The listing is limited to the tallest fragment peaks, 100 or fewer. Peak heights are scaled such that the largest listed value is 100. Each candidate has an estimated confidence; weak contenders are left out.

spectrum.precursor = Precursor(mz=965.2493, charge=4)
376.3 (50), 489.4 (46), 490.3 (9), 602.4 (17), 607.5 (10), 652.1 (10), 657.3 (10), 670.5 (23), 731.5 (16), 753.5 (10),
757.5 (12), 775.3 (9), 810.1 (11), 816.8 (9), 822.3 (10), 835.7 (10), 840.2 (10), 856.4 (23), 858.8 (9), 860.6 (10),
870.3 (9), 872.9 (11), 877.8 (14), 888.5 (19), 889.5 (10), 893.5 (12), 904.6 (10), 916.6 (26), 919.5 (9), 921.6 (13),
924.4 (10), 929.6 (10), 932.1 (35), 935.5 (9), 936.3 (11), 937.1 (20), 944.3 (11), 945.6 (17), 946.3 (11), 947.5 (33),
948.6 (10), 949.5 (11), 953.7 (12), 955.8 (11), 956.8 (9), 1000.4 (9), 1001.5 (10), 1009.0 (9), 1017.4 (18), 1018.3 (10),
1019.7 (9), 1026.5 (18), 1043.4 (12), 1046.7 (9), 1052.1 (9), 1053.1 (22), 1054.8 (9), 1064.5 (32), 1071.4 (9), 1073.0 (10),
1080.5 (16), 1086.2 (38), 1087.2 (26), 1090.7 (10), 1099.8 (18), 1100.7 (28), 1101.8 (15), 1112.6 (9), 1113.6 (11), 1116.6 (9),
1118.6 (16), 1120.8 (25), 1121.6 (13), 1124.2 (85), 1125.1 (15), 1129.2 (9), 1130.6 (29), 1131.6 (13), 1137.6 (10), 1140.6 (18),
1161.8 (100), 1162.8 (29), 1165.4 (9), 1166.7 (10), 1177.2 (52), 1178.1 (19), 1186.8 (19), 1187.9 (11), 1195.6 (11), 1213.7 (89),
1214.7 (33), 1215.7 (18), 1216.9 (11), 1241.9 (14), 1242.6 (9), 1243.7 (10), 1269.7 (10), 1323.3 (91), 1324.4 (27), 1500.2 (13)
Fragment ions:
mz,ion
376.3,y1 +K[+229.1629]
489.4,y2 +L
602.4,y3 +I
731.5,y4 +E
860.6,y5 +E
1046.7,y6 +W
753.5,y10^2+
810.1,y11^2+ +I
1166.7,y17^2+
1323.3,y20^2+ +PSE
670.5,b4
1100.7,b8
1213.7,b9 +L
935.5,b15^2+
1064.5,b17^2+ +QE
1120.8,b18^2+ +L
1177.2,b19^2+ +I
1241.9,b20^2+ +E
1243.7,y8-18
490.3,y2 isotope
1101.8,b8 isotope
1214.7,b9 isotope
Top hit: [+229.1629]-LTIIGEEDLPSEEVDQELIEDSQWEEILK[+229.1629], 99%
Mods: a TMT 6/10/11-plex tag on the N-terminus and a TMT 6/10/11-plex tag on K29; Chemical formula: C165[13C]8H275N35[15N]2O61; Cleavages seen: 15 of 28; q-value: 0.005; From protein: 3'(2'),5'-bisphosphate nucleotidase 1 (BPNT1, O95861); Observed mass: 3856.968 Da

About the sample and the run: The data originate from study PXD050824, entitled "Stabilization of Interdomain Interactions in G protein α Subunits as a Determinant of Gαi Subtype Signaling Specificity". Organism(s): Homo sapiens. Protease for the digest: trypsin. Fragmentation was carried out by CID, with Orbitrap Fusion as the instrument. The fragment scans are low resolution (about ±0.5 m/z).